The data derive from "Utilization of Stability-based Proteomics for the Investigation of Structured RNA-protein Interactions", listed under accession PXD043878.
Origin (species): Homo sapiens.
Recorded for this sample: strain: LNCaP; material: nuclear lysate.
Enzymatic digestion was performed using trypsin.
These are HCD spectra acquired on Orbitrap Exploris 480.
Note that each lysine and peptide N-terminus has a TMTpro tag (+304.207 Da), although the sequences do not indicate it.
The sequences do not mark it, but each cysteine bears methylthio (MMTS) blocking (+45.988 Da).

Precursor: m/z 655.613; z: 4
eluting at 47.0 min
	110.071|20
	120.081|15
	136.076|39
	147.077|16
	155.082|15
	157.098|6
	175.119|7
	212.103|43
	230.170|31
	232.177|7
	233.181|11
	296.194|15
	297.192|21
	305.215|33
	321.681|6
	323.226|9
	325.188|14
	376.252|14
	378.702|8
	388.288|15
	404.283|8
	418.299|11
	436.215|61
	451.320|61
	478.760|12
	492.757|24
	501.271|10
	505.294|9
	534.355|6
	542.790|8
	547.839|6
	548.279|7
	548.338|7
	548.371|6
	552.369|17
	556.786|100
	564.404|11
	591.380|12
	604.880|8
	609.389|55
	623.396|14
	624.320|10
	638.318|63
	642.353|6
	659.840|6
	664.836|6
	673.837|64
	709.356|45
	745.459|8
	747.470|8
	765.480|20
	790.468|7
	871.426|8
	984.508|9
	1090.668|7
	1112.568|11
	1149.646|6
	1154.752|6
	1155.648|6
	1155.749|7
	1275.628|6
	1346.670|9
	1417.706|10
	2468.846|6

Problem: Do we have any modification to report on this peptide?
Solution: No, none to report.

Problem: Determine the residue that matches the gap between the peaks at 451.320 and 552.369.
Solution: It works out to 101.049, which fits threonine (T) (residue mass 101.048).

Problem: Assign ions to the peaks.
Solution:
| m/z | ion |
|---|---|
| 110.071 | immonium H |
| 136.076 | immonium Y |
| 155.082 | internal PG |
| 157.098 | internal GV |
| 212.103 | internal PGG |
| 296.194 | y3-18^2+ |
| 305.215 | intact tag |
| 321.681 | b3^2+ |
| 325.188 | internal PGGL |
| 376.252 | b1 |
| 378.702 | b4^2+ |
| 436.215 | b5^2+ |
| 451.320 | y1 |
| 492.757 | b6^2+ |
| 505.294 | b2 |
| 534.355 | y2-18 |
| 548.279 | b7-17^2+ |
| 552.369 | y2 |
| 556.786 | b7^2+ |
| 591.380 | y3-18 |
| 609.389 | y3 |
| 638.318 | b8^2+ |
| 642.353 | b3 |
| 664.836 | b9-18^2+ |
| 673.837 | b9^2+ |
| 709.356 | b10^2+ |
| 747.470 | y5-18 |
| 765.480 | y5 |
| 871.426 | b5 |
| 984.508 | b6 |
| 1112.568 | b7 |
| 1275.628 | b8 |
| 1346.670 | b9 |
| 1417.706 | b10 |

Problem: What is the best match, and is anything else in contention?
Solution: AEHNDLQYAAPGGLIGVGTK
Confidence: 99%

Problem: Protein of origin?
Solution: Eukaryotic translation initiation factor 2 subunit 3B (EIF2S3B, Q2VIR3), residues 323 to 342 (other genes whose proteins hold it: 1).

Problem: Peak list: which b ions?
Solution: b1, b2, b3, b4, b5, b6, b7, b8, b9 and b10.

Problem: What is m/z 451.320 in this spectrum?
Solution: m/z 451.320, ion y1, the last residue (K), charge 1+.

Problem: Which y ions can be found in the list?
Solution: y1, y2, y3 and y5.